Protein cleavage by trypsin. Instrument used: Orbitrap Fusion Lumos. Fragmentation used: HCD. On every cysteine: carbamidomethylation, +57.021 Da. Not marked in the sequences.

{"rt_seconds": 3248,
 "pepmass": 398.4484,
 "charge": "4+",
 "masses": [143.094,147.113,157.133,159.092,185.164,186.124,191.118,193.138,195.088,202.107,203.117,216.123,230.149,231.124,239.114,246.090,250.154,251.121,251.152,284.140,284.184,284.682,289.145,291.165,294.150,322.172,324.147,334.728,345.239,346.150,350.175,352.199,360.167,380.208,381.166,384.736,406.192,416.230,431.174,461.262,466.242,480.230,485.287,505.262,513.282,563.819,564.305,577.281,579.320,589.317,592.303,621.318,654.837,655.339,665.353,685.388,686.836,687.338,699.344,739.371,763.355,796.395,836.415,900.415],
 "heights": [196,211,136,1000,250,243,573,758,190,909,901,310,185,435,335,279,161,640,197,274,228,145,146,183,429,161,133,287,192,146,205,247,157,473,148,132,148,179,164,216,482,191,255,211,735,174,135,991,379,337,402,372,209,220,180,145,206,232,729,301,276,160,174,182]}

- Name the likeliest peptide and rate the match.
  #1 AFMNVKHWPWM[Oxidation]K	firm

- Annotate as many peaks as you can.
  147.113 is y1 | 159.092 is imm(W) | 191.118 is a2 | 230.149 is y2-CH4SO | 289.145 is y4++ | 294.150 is y2 | 406.192 is b7-NH3++ | 416.230 is y3-CH4SO | 431.174 is int. PWM[Oxidation] | 480.230 is y3 | 513.282 is y4-CH4SO | 564.305 is y8++ | 577.281 is y4 | 589.317 is y9-CH4SO++ | 621.318 is y9++ | 654.837 is y10-CH4SO++ | 655.339 is y10-CH4SO++ isotope | 686.836 is y10++ | 687.338 is y10++ isotope | 763.355 is y5 | 900.415 is y6